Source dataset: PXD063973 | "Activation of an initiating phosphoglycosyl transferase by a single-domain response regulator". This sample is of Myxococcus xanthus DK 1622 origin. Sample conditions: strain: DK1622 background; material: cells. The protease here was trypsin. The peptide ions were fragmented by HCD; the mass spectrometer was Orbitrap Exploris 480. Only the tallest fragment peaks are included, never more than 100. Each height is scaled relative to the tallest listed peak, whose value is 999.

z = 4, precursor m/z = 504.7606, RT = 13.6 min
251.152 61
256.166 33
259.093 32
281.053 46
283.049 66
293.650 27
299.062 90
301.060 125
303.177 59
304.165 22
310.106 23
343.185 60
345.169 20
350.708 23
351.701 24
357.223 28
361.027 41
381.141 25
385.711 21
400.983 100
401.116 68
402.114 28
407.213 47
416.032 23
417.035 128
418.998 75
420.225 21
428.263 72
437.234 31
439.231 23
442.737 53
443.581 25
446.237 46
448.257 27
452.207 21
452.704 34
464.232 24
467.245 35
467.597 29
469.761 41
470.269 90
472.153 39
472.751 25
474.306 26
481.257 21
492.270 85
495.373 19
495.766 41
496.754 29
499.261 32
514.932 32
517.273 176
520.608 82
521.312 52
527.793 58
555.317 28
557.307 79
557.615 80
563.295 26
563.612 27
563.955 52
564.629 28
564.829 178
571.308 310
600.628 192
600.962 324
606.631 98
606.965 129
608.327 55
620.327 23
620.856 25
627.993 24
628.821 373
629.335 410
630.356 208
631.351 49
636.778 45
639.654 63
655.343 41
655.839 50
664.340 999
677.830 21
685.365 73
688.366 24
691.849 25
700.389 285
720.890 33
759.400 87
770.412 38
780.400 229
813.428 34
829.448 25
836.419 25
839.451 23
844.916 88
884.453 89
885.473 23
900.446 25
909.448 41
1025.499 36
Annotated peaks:
m/z 350.708: y6++
m/z 443.581: y12+++
m/z 474.306: y4+
m/z 520.608: y14+++
m/z 521.312: y9++
m/z 563.612: y15+++
m/z 564.829: y10++
m/z 606.631: y16+++
m/z 606.965: y16+++ M+1
m/z 639.654: y17+++
m/z 700.389: y6+
m/z 780.400: y14++
m/z 836.419: y15-NH3++
m/z 844.916: y15++
m/z 900.446: y16-H2O++
m/z 909.448: y16++
Candidate sequences: {"VVEEC(+57.02)AAESGRKPESVLR": "confident"}
PTMs: carbamidomethylation on C5 | Monoisotopic mass: 2015.0106 Da | Mass error: +1.3 ppm | Share of listed intensity explained: 18% | Bond coverage: 9 of 17 | Taxon: Myxococcus xanthus | Measured neutral mass: 2015.013 Da | Order not fixed by the main ion series: C5-A6, A7-E8, G10-K12, P13-E14, S15-R18